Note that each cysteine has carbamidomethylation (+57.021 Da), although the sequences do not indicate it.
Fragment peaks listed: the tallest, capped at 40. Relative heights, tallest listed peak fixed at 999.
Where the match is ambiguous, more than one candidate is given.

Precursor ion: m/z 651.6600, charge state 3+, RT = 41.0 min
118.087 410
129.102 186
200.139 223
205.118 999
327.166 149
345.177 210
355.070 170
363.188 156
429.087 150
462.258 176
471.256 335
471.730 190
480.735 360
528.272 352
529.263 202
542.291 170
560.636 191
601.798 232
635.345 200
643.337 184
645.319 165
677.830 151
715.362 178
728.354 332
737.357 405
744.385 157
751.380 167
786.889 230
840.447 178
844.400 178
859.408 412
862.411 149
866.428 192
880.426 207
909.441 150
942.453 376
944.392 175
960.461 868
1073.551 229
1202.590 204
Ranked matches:
1. KENVATTDTLESTTVGTSV	confident, 99%
Calculated monoisotopic mass: 1951.9586 Da | From protein: Lysine--tRNA ligase (KARS1, Q15046) | Protein positions: 579-597 | Stretches of unproven order: K1-V4, G16-T17
Ion assignments: 118.09 = y1, 205.12 = y2, 363.19 = y4, 462.26 = y5, 751.38 = y8, 880.43 = y9, 471.26 = b4, 542.29 = b5, 643.34 = b6, 744.39 = b7, 859.41 = b8, 960.46 = b9, 480.74 = b9(2+), 1073.55 = b10, 1202.59 = b11, 601.80 = b11(2+), 645.32 = b12(2+), 345.18 = y4-H2O, 862.41 = y9-H2O, 942.45 = b9-H2O, 471.73 = b9-H2O(2+), 528.27 = b10-H2O(2+), 737.36 = b14-H2O(2+), 786.89 = b15-H2O(2+), 866.43 = b17-NH3(2+), 909.44 = b18-H2O(2+)

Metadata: Source species: Homo sapiens. The spectra were recorded with HCD fragmentation.